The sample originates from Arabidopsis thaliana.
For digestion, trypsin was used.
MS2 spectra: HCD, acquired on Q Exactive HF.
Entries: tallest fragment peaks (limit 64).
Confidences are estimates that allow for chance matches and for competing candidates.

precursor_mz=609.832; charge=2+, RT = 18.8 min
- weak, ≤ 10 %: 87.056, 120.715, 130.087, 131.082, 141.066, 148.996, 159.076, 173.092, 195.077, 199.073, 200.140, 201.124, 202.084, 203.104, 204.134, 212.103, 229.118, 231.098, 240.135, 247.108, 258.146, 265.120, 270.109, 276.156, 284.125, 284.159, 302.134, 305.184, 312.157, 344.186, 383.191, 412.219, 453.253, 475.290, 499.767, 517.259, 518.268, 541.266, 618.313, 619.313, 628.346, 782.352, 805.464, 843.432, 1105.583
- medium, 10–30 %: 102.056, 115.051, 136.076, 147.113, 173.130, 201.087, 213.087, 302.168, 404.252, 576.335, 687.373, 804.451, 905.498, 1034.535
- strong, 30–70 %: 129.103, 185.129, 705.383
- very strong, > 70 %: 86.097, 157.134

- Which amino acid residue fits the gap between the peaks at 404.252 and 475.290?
  The residue matching the gap of 71.038 is alanine (A), residue mass 71.037.

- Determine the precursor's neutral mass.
  1217.649 Da, from (m/z − 1.00728) × 2.

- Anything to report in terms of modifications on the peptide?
  The answer is no.

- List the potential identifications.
  LAETVETAKEK 99%

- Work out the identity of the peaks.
  86.097  imm L/I
102.056  imm E
129.103  y1-18
130.087  y1-17
147.113  y1
157.134  a2
173.092  int(TA)
173.130  int(TV-28)
185.129  b2
200.140  int(AK)
201.087  int(AE)
201.124  int(TV)
203.104  int(ET-28)
213.087  int(ET-18)
229.118  int(VE)
231.098  int(ET)
258.146  y2-18
276.156  y2
284.125  int(AET-18)
302.134  int(AET)
344.186  y6-18^2+
404.252  y3
453.253  y8^2+
475.290  y4
576.335  y5
687.373  y6-18
705.383  y6
804.451  y7
905.498  y8
1034.535  y9
1105.583  y10

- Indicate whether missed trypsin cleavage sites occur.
  Missed cleavage count: 1; located after K9.

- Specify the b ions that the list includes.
  b2.

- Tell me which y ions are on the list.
  y1, y2, y3, y4, y5, y6, y7, y8, y9 and y10.

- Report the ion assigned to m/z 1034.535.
  The ion at m/z 1034.535 is y9, corresponding to the last 9 residues (ETVETAKEK), charge 1+.